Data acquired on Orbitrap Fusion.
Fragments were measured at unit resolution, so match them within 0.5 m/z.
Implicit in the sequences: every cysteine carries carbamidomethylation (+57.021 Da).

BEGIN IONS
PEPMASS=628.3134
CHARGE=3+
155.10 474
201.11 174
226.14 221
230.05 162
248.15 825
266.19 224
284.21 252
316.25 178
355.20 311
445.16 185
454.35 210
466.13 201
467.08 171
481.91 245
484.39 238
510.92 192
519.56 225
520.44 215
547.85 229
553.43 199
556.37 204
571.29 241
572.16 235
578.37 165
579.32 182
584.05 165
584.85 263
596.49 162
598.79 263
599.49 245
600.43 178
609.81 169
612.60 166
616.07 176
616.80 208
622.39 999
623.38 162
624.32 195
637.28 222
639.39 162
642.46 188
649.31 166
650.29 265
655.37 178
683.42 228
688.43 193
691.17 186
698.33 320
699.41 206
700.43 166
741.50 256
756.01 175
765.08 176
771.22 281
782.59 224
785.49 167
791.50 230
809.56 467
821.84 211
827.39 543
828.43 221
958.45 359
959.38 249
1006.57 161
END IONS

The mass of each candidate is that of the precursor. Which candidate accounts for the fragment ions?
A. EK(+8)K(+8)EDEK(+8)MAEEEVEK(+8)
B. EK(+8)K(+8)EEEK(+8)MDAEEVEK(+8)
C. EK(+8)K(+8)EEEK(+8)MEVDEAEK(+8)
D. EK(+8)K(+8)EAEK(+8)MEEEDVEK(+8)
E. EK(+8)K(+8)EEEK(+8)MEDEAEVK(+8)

The answer is EK(+8)K(+8)EEEK(+8)MEVDEAEK(+8), option C. For the b and y ions, the match counts are 5 for A, 9 for B, 16 for C, 6 for D and 10 for E.

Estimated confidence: 99%
Annotated peaks:
mz,ion
155.10,y1
248.15,b2-H2O
284.21,y2
355.20,y3
484.39,y4
547.85,y9++
612.60,y10++
622.39,precursor-H2O+++
698.33,y6
741.50,y12++
756.01,b12-H2O++
765.08,b12++
791.50,b13-H2O++
809.56,y13++
827.39,y7
828.43,y7 iso1
958.45,y8
959.38,y8 iso1